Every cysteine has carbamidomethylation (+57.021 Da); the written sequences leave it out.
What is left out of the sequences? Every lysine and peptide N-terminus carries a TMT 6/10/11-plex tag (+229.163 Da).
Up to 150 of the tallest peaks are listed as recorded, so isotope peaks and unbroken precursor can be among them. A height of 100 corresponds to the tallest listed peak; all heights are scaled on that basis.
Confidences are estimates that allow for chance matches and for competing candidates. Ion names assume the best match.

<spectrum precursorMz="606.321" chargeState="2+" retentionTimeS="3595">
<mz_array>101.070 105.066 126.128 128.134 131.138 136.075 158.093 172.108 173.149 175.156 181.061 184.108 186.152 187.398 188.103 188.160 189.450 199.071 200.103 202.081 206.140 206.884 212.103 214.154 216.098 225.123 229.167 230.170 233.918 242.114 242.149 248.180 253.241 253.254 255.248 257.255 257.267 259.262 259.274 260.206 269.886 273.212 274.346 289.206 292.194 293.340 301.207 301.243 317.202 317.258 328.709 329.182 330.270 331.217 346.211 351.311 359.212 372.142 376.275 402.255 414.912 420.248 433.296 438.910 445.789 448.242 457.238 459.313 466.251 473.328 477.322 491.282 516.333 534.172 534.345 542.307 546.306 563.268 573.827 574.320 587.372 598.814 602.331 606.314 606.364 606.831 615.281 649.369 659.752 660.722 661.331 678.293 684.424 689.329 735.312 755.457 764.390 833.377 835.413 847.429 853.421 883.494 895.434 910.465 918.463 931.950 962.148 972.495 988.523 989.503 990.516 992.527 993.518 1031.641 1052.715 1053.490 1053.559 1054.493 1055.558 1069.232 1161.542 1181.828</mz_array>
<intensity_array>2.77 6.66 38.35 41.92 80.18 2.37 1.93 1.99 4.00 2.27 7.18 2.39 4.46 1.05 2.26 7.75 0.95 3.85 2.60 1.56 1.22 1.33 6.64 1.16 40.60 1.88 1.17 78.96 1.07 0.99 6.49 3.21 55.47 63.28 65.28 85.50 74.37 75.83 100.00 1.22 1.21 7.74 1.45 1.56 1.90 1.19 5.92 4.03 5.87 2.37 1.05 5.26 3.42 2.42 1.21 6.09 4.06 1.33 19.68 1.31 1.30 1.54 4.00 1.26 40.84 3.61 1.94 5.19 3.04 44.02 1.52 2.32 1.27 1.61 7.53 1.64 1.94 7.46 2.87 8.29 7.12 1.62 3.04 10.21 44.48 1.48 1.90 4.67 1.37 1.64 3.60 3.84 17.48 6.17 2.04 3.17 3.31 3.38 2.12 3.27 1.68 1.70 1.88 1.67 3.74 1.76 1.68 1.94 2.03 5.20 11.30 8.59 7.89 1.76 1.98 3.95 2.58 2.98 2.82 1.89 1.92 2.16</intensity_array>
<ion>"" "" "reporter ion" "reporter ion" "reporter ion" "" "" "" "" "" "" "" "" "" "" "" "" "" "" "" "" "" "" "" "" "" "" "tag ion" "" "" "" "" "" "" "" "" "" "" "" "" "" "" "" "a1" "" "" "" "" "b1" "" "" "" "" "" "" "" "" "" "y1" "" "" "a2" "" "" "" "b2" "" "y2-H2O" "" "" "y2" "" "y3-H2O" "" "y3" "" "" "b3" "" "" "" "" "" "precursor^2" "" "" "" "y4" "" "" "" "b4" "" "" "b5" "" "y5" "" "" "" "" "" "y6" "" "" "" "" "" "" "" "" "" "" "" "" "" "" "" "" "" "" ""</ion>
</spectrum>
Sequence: SMN(+0.98)DGTK - 0.80

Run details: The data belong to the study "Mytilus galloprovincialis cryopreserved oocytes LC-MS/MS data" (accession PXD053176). Origin (species): Mytilus galloprovincialis. Experimental condition: material: oocytes; multiplexed conditions: seawater control, DMSO 1.5 M, ethylene glycol 1.5 M, each cryoprotectant with flash freezing or monitored slow freezing; fraction: 3. Digestion protease: trypsin. Measured on LTQ Orbitrap Elite.